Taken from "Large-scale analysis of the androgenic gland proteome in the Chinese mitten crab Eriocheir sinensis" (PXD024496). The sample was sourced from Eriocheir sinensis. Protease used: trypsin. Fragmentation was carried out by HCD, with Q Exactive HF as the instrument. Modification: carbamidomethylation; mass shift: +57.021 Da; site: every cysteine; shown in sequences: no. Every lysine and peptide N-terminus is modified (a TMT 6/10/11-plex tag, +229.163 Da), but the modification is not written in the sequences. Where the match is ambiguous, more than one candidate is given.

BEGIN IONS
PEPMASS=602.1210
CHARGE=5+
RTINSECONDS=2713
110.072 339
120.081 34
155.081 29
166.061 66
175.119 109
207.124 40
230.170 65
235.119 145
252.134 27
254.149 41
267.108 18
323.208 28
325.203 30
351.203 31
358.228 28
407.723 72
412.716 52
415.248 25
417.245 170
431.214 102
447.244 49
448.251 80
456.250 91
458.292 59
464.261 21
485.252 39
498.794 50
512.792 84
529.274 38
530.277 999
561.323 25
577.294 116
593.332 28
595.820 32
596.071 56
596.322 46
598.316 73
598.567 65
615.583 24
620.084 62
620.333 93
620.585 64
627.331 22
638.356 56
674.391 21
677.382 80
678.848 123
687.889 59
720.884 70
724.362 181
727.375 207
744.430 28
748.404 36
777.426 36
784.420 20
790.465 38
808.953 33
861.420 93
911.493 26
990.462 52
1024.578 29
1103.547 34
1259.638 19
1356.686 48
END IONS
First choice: QGDPHGKFDLPPGVLEHFETATR (0.99)
PTMs: only the fixed ones
Precursor error: -2.6 ppm
Matched intensity: 67%
Bonds covered: 16 of 22
Protein match: Hemocyanin subunit 6 (K4EJG5)
Identified fragments: 175.119 = y1 +R; 448.251 = y4 +TAT; 577.294 = y5 +E; 724.362 = y6 +F; 861.420 = y7 +H; 431.214 = y7^2+; 990.462 = y8 +E; 1103.547 = y9 +L; 1259.638 = y11 +GV; 1356.686 = y12 +P; 678.848 = y12^2+; 727.375 = y13^2+ +P; 485.252 = y13^3+; 748.404 = y18^3+; 358.228 = b1 +Q; 415.248 = b2 +G; 530.277 = b3 +D; 627.331 = b4 +P; 720.884 = b9^2+; 777.426 = b10^2+ +L; 155.081 = PG internal; 207.124 = PH-28 internal; 235.119 = PH internal; 252.134 = PPG internal; 254.149 = PGV internal; 267.108 = EH internal; 351.203 = PPGV internal; 593.332 = PPGVLE internal; 677.382 = GKFD internal; 911.493 = PHGKFD internal; 110.072 = immonium H; 120.081 = immonium F; 230.170 = tag ion